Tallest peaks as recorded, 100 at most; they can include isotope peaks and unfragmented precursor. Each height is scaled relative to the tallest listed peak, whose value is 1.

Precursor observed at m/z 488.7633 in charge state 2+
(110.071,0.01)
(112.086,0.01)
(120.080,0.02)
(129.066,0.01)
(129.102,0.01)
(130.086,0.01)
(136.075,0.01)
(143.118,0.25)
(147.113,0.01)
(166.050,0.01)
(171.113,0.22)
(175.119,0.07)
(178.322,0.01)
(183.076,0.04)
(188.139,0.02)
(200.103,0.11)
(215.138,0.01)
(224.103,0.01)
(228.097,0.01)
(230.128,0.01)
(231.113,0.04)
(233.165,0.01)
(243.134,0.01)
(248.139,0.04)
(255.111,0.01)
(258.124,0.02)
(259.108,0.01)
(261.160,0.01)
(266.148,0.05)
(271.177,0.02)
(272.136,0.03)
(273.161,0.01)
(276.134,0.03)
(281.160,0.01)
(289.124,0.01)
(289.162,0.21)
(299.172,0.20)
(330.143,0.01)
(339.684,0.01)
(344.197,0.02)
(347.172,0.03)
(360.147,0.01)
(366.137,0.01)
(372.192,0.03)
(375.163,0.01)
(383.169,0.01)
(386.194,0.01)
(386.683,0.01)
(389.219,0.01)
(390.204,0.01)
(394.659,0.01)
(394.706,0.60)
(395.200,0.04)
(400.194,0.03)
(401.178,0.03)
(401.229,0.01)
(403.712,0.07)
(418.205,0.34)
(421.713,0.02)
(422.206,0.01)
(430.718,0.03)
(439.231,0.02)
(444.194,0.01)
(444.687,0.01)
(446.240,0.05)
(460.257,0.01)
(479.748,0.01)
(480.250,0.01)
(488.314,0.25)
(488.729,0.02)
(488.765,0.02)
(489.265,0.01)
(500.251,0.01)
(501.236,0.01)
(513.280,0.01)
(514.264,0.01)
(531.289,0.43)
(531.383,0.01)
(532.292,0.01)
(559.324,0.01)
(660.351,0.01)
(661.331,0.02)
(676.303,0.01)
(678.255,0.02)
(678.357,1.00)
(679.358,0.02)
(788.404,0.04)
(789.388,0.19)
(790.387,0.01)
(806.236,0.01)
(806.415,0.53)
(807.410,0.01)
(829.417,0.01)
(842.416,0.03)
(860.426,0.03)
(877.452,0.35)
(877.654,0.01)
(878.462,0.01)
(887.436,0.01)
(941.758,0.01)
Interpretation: VAQFIENR
Confidence: 99%
Modifications: none; Explained intensity: 87%; Bond coverage: 7 of 7; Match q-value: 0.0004; Observed mass: 975.512 Da
Annotation:
| m/z | ion |
|---|---|
| 112.086 | R-NH3 immonium |
| 120.080 | F immonium |
| 143.118 | a2+ |
| 171.113 | b2+ |
| 175.119 | y1+ |
| 200.103 | int. AQ |
| 215.138 | int. IE-CO |
| 233.165 | int. FI-CO |
| 243.134 | int. IE |
| 248.139 | int. QF-CO |
| 261.160 | int. FI |
| 266.148 | y4++ |
| 271.177 | a3+ |
| 272.136 | y2-NH3+ |
| 276.134 | int. QF |
| 281.160 | b3-H2O+ |
| 289.162 | y2+ |
| 299.172 | b3+ |
| 339.684 | y5++ |
| 347.172 | int. AQF |
| 372.192 | int. FIE-H2O |
| 389.219 | int. QFI |
| 390.204 | int. FIE |
| 394.706 | y6-H2O++ |
| 395.200 | y6-NH3++ |
| 400.194 | y3-H2O+ |
| 401.178 | y3-NH3+ |
| 403.712 | y6++ |
| 418.205 | y3+ |
| 430.718 | y7-NH3++ |
| 439.231 | y7++ |
| 446.240 | b4+ |
| 460.257 | int. AQFI |
| 480.250 | precursor-NH3++ |
| 488.765 | precursor++ |
| 489.265 | precursor++ isotope |
| 513.280 | y4-H2O+ |
| 514.264 | y4-NH3+ |
| 531.289 | y4+ |
| 532.292 | y4+ isotope |
| 559.324 | b5+ |
| 660.351 | y5-H2O+ |
| 661.331 | y5-NH3+ |
| 678.357 | y5+ |
| 679.358 | y5+ isotope |
| 788.404 | y6-H2O+ |
| 789.388 | y6-NH3+ |
| 790.387 | y6-NH3+ isotope |
| 806.415 | y6+ |
| 860.426 | y7-NH3+ |
| 877.452 | y7+ |
| 878.462 | y7+ isotope |

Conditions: The study covers Yarrowia lipolytica and Rhodotorula toruloides. Conditions of this sample: strain: IFO0880; material: cells; method: label-free data-dependent acquisition, Orbitrap Fusion Lumos. Proteins were subjected to digestion with trypsin. Precursors were fragmented using HCD.